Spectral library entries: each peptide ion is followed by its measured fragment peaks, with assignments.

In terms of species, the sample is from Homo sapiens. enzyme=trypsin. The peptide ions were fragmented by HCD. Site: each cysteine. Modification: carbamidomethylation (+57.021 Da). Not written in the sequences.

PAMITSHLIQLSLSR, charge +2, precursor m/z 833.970
104.053 8 imm. M
110.072 32 imm. H
120.081 23
129.102 6
136.076 16
141.102 23 a2+
143.118 5
159.092 6
169.097 95 b2+
171.113 7
175.119 20 y1+
185.128 5
217.137 9
221.129 9
225.098 7 SH internal
249.124 17
256.145 9
262.151 8 y2+
284.139 7
300.137 100 b3+
326.146 5 TSH internal
362.207 11
375.235 6 y3+
383.208 4
385.227 27 a4+
401.186 5
413.222 19 b4+
435.270 5
439.230 6 ITSH internal
462.267 17 y4+
470.207 4
496.259 7 b5-H2O+
514.269 6 b5+
533.822 10 y9++
552.314 5
575.351 14 y5+
577.338 4 y10++
583.291 6 b6-H2O+
601.301 5 b6+
627.862 10 y11++
684.404 12 y12++
703.410 34 y6+
710.366 11 a7+
720.350 9 b7-H2O+
738.361 19 b7+
749.925 23 y13++
785.443 15 y14++
816.495 61 y7+
823.451 5 a8+
824.965 10 precursor-H2O++
851.446 18 b8+
922.426 8
929.579 55 y8+
964.529 9 b9+
1021.495 8
1066.638 53 y9+
1092.589 5 b10+
1153.670 63 y10+
1207.574 17
1236.707 5 y11-H2O+
1254.718 93 y11+
1306.645 5
1367.803 21 y12+
1498.843 8 y13+
ID confidence: 99%

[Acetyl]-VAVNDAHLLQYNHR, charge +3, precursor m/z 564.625
110.071 17 imm. H
114.091 100 a1+
129.102 4
130.951 4
139.122 9
143.117 7
147.113 5
157.133 12
167.117 8
175.118 17 y1+
185.128 57 a2+
195.112 15 b2-H2O+
213.123 64 b2+
223.153 4 HL-CO internal
251.150 5 HL internal
276.493 3
280.445 3
305.113 5
312.198 4
329.145 5 VND internal
375.177 5 b7++
400.181 5 AVND internal
426.223 8 y3+
438.070 3
438.176 9
537.240 15
540.788 23 y8++
541.298 7
546.290 7
551.255 10
552.599 7
552.926 5
558.599 5
558.934 8
576.306 28 y9++
580.286 4
589.279 23 y4+
608.272 7
633.820 15 b11++
650.331 8
658.345 4
674.319 5
682.326 11 b12-NH3++
690.840 81 b12++
696.324 9
700.323 5 y5-NH3+
717.338 33 y5+
717.849 3
721.361 6
731.362 5 y12-H2O++
731.860 14 y12-NH3++
732.378 4
740.375 97 y12++
745.351 4
749.847 3
753.359 4
767.884 5
775.892 73 y13++
796.897 9
813.397 3 y6-NH3+
830.424 51 y6+
943.507 45 y7+
1080.563 12 y8+
1151.611 4 y9+
ID confidence: 99%

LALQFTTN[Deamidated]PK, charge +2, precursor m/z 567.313
101.070 9 imm. Q
110.071 2
111.231 2
116.282 2
120.080 5 imm. F
129.102 7 y1-H2O+
130.086 5 y1-NH3+
131.117 10
140.461 2
145.664 2
147.113 9 y1+
157.133 50 a2+
158.781 2
159.091 2
172.408 2
185.128 59 b2+
202.154 2
210.644 2
214.155 3 LQ-CO internal
225.124 8
226.154 11 y2-H2O+
230.038 2
242.150 28 LQ internal
244.165 100 y2+
253.191 3
276.133 3 QF internal
298.211 10 b3+
313.186 9 ALQ internal
314.394 2
315.238 4
328.129 2
341.182 5 y3-H2O+
359.192 3 y3+
389.216 5 LQF internal
398.277 3 a4+
409.214 3
409.711 3
425.978 2
426.271 4 b4+
460.246 8
465.199 6 FTTN[Deamidated] internal
560.308 5
561.289 19 y5+
575.248 8
576.236 3
593.258 8
604.396 2
671.328 2
706.345 7
707.370 14
708.356 53 y6+
818.404 9 y7-H2O+
819.385 14 y7-NH3+
833.432 3
835.428 8
836.415 44 y7+
891.494 3
942.854 2
948.526 5
949.500 35 y8+
950.520 5
1020.529 26 y9+
1021.550 4
1121.684 3
ID confidence: 99%